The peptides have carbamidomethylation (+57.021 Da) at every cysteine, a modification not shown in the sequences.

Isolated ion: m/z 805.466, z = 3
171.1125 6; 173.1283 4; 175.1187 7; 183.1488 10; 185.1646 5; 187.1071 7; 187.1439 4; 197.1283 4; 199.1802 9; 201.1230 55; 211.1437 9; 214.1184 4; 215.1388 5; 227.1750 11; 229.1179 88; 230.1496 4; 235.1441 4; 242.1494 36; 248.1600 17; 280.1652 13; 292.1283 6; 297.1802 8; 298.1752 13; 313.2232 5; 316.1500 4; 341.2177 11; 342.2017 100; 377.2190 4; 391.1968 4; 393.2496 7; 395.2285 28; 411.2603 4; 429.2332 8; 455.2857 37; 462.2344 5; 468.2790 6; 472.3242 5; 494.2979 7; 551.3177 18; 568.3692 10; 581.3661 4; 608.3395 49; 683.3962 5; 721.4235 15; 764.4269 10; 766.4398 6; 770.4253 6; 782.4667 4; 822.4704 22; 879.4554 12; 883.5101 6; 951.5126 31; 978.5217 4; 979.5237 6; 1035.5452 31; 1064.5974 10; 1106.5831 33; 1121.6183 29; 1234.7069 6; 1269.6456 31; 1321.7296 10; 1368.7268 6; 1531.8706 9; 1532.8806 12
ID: DLLLLDVTPLSLGIETLGGVFTK
Probability correct: 99%
Other candidates: none
PTMs: none
Share of listed intensity explained: 73%
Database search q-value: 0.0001
Observed mass: 2413.376 Da
Residues whose order the peaks leave open: D1-L2, P9-L10, T22-K23
Matched peaks: 171.1125 = int LG, 183.1488 = int PL-28, 187.1439 = int TL-28, 197.1283 = int TL-18, 199.1802 = int LL-28, 201.1230 = a2, 211.1437 = int PL, 214.1184 = int GGV, 215.1388 = int TL, 227.1750 = int LL, 229.1179 = b2, 230.1496 = y2-18, 248.1600 = y2, 280.1652 = int VTP-18, 298.1752 = int VTP, 316.1500 = int DVT, 342.2017 = b3, 377.2190 = y3-18, 395.2285 = y3, 411.2603 = int VTPL, 429.2332 = int LDVT, 455.2857 = b4, 468.2790 = int PLSLG, 494.2979 = y4, 551.3177 = y5, 568.3692 = b5, 581.3661 = int PLSLGI, 608.3395 = y6, 683.3962 = b6, 721.4235 = y7, 766.4398 = y15^2+, 782.4667 = b7, 822.4704 = y8, 883.5101 = b8, 951.5126 = y9, 1064.5974 = y10, 1121.6183 = y11, 1234.7069 = y12, 1321.7296 = y13, 1531.8706 = y15, 1532.8806 = y15 iso1
Probable second peptide in the scan: GAIVYAGVDYEAILR [z=2] - 175.1187 = y1, 242.1494 = b3, 341.2177 = b4, 472.3242 = y4, 764.4269 = y6, 879.4554 = y7, 978.5217 = y8, 1035.5452 = y9, 1106.5831 = y10, 1269.6456 = y11

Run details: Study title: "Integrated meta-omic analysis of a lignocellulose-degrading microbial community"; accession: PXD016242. The protein sample was treated with trypsin for digestion. The instrument in this experiment was Q Exactive; ions were fragmented by HCD.